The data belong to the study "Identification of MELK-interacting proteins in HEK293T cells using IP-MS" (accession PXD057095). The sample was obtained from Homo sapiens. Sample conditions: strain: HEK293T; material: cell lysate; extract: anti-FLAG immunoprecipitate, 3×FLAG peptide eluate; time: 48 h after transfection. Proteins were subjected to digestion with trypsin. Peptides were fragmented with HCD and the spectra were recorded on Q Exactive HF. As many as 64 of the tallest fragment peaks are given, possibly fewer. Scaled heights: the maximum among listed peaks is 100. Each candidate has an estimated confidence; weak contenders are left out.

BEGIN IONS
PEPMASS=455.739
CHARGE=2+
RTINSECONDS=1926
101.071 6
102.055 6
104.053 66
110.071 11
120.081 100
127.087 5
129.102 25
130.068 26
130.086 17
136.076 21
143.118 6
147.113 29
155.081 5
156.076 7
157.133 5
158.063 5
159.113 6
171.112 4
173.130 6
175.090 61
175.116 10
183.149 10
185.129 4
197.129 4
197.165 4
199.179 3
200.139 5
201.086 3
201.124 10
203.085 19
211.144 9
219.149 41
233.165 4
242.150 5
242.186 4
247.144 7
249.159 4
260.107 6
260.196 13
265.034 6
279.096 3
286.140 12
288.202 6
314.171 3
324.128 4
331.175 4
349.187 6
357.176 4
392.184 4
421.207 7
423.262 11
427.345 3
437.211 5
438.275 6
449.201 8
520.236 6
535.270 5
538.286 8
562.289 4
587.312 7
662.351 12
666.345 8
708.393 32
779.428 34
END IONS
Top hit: MAGLDYLK (confident, 99%)
Bonds covered: 7 of 7; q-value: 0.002; Protein match: WD repeat-containing protein 3 (WDR3, Q9UNX4); Termini: one end was not made by the enzyme; Order not shown by the fragments: none
Ion assignments:
147.11,y1
260.20,y2
423.26,y3
538.29,y4
708.39,y6
779.43,y7
203.09,b2
260.11,b3
129.10,y1-H2O
130.09,y1-NH3
242.19,y2-H2O
175.09,a2
143.12,internal GL-CO
171.11,internal GL
242.15,internal AGL
279.10,internal DY
286.14,internal GLD
357.18,internal AGLD
392.18,internal LDY
449.20,internal GLDY
104.05,Imm-M
136.08,Imm-Y